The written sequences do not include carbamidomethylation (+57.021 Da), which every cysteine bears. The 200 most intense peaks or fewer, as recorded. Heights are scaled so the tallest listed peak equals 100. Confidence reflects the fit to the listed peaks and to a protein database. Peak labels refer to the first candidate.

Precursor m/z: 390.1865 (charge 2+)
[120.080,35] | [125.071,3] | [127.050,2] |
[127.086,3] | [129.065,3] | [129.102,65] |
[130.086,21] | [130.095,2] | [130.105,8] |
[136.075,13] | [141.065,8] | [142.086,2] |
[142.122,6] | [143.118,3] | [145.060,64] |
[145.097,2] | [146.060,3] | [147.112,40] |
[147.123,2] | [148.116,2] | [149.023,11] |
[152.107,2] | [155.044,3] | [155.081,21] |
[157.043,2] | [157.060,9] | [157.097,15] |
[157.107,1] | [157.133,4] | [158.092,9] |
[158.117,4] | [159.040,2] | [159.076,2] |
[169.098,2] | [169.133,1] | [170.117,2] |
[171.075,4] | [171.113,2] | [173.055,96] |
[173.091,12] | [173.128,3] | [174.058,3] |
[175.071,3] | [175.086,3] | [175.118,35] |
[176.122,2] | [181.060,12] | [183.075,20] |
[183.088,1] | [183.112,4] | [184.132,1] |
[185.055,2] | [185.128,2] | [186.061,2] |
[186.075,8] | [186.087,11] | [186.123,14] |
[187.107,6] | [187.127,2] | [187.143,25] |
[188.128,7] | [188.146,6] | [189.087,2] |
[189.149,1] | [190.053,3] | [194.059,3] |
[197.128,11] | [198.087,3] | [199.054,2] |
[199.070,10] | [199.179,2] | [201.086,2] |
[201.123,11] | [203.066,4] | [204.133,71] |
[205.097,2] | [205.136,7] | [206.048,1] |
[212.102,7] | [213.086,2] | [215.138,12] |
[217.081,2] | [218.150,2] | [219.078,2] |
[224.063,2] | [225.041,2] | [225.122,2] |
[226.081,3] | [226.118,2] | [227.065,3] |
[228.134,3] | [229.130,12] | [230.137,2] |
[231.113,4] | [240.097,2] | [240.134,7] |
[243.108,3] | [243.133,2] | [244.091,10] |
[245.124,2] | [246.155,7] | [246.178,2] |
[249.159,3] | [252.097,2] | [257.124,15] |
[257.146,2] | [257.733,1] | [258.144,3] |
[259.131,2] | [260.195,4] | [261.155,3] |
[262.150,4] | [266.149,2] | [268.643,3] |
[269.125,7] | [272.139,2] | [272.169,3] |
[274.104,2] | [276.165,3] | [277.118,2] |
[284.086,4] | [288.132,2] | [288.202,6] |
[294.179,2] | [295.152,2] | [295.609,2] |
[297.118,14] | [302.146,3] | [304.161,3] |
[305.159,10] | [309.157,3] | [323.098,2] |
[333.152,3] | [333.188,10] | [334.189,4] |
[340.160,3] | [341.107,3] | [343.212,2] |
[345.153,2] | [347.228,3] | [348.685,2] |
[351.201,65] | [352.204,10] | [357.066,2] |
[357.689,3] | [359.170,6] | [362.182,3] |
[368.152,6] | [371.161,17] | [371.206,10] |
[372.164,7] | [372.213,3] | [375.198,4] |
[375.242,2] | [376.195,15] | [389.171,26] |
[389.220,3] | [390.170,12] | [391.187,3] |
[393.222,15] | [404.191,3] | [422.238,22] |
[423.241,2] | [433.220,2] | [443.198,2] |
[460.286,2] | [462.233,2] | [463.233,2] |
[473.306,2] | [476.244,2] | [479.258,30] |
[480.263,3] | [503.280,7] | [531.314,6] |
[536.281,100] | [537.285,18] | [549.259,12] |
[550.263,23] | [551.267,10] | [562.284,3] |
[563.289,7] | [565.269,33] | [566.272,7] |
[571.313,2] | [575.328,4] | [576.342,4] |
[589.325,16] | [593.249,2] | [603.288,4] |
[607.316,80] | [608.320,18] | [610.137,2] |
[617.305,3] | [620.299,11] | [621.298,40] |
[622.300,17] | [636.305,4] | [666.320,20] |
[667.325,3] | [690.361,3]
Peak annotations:
147.112,y1+ +K
204.133,y2+ +G
351.201,y3+ +F
422.238,y4+ +A
479.258,y5+ +G
240.134,y5++
536.281,y6+ +G
268.643,y6++
607.316,y7+ +A
304.161,y7++
173.055,b1+ +(+43.01)-E
244.091,b2+ +A
129.102,y1-H2O+
130.086,y1-NH3+
186.123,y2-H2O+
187.107,y2-NH3+
333.188,y3-H2O+
462.233,y5-NH3+
226.081,b2-H2O+
145.060,a1+
129.065,internal AG
186.087,internal AGG
205.097,internal FG
257.124,internal AGGA
333.152,internal GGAF
120.080,imm. F
130.105,y1-H2O+ M+1
148.116,y1+ M+1
174.058,b1+ M+1
187.127,y2-H2O+ M+1
205.136,y2+ M+1
334.189,y3-H2O+ M+1
352.204,y3+ M+1
423.241,y4+ M+1
480.263,y5+ M+1
537.285,y6+ M+1
608.320,y7+ M+1
Ranked matches:
1) (+43.01)-EAGGAFGK (confidence 0.99)
PTMs: carbamylation on the N-terminus
Molecular formula: C33H50N10O12
Monoisotopic mass: 778.3610 Da
Error: -3.2 ppm
Cleavages seen: 7 of 7
Species: Homo sapiens
Stretches of unproven order: none

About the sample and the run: Species of origin: Homo sapiens. Sample conditions: run type: fraction series; strain: HEK293; material: cells; dose: 1 mg peptide; fraction: 01. Cleavage enzyme: trypsin. Method used for fragmentation: HCD.